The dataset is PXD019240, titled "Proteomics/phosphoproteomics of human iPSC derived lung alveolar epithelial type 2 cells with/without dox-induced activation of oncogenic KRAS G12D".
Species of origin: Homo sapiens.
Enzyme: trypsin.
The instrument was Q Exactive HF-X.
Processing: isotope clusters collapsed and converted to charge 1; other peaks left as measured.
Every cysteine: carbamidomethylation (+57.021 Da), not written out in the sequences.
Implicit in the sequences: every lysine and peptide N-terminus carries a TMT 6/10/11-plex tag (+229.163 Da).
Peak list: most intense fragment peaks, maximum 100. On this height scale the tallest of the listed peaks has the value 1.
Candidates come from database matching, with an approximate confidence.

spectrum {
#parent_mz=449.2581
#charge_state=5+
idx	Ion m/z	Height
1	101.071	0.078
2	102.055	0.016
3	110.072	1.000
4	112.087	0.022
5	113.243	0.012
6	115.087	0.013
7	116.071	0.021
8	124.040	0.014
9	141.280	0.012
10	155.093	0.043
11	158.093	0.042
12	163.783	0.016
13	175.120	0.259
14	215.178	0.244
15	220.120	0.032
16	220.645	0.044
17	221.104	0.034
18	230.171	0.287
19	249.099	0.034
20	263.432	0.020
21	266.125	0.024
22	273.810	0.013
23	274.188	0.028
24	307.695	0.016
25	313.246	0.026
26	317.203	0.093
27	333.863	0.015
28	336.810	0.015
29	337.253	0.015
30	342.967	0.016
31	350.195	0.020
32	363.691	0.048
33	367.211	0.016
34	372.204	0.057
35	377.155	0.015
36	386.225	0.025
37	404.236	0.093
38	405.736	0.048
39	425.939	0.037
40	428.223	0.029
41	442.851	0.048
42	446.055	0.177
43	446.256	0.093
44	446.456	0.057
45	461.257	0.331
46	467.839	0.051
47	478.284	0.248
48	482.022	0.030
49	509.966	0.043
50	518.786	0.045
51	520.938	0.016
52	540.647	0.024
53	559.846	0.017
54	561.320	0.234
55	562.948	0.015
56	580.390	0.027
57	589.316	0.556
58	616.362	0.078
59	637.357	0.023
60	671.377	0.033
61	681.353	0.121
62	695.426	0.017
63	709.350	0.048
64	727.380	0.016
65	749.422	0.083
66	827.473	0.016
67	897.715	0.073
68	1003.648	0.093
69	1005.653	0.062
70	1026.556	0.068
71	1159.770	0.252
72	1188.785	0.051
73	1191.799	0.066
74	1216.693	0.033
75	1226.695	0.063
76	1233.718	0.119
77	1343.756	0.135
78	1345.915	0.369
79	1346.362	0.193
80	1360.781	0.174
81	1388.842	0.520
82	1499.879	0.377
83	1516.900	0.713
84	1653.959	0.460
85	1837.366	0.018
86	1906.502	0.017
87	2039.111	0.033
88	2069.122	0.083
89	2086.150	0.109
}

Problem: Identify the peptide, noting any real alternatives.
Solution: SSGQHQNDKGKNVR
Posterior probability: 99%
Other contenders: none

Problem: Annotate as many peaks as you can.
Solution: 101.071 (imm. Q), 110.072 (imm. H), 112.087 (imm. R-NH3), 158.093 (y1-NH3), 175.120 (y1), 230.171 (cleaved tag), 266.125 (QH internal), 274.188 (y2), 317.203 (b1), 363.691 (b5++), 386.225 (b2-H2O), 404.236 (b2), 461.257 (b3), 561.320 (precursor++++), 580.390 (y6++), 589.316 (b4), 709.350 (b5-NH3), 1159.770 (y6), 1388.842 (y8), 1499.879 (y9-NH3), 1516.900 (y9), 1653.959 (y10)